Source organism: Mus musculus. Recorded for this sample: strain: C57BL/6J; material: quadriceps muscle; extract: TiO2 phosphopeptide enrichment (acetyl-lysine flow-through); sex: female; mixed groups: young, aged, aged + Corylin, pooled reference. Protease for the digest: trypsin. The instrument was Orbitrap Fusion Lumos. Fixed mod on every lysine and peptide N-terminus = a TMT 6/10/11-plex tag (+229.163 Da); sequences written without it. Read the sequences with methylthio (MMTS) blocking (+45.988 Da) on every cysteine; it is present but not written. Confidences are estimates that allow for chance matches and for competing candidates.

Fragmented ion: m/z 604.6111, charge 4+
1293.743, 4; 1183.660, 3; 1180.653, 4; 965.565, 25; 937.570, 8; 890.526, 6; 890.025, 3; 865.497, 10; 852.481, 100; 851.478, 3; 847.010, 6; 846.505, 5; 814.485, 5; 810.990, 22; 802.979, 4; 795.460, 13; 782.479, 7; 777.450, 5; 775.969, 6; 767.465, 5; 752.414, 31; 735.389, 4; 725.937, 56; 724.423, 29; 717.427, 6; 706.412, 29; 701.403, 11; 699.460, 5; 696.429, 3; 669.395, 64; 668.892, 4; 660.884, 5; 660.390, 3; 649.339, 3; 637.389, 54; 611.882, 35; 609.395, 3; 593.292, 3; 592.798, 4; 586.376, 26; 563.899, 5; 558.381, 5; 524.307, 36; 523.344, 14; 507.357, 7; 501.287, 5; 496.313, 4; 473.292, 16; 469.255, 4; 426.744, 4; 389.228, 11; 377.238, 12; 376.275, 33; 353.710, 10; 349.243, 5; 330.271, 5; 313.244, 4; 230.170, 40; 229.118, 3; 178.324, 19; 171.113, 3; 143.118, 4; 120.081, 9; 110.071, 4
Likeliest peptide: FFLSAGLIDKIDNFK
Assignment confidence: very high, 99%
Modifications: only the fixed ones | Calculated monoisotopic mass: 2414.4182 Da | Error: -1.2 ppm | Explained intensity: 86% | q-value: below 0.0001 | From protein: Transmembrane protein 43 (Tmem43, Q9DBS1) | Position in protein: 190-204 | Organism: Mus musculus | Precursor neutral mass: 2414.415 Da
Fragment matches: {"376.275": "y1", "523.344": "y2", "752.414": "y4", "865.497": "y5", "611.882": "y6(2+)", "669.395": "y7(2+)", "725.937": "y8(2+)", "782.479": "y9(2+)", "810.990": "y10(2+)", "846.505": "y11(2+)", "377.238": "b1", "524.307": "b2", "637.389": "b3", "724.423": "b4", "795.460": "b5", "852.481": "b6", "965.565": "b7", "775.969": "b10(2+)", "890.025": "b12(2+)", "735.389": "y4-NH3", "660.390": "y7-H2O(2+)", "660.884": "y7-NH3(2+)", "717.427": "y8-NH3(2+)", "706.412": "b4-H2O", "777.450": "b5-H2O", "767.465": "b10-NH3(2+)", "349.243": "a1", "496.313": "a2", "609.395": "a3", "696.429": "a4", "937.570": "a7", "143.118": "int(GL-CO)", "171.113": "int(GL)", "229.118": "int(ID)", "473.292": "int(DK)", "586.376": "int(IDK)", "699.460": "int(LIDK)", "701.403": "int(DKID)", "120.081": "F immonium", "230.170": "tag ion", "847.010": "y11(2+)+i", "890.526": "b12(2+)+i"}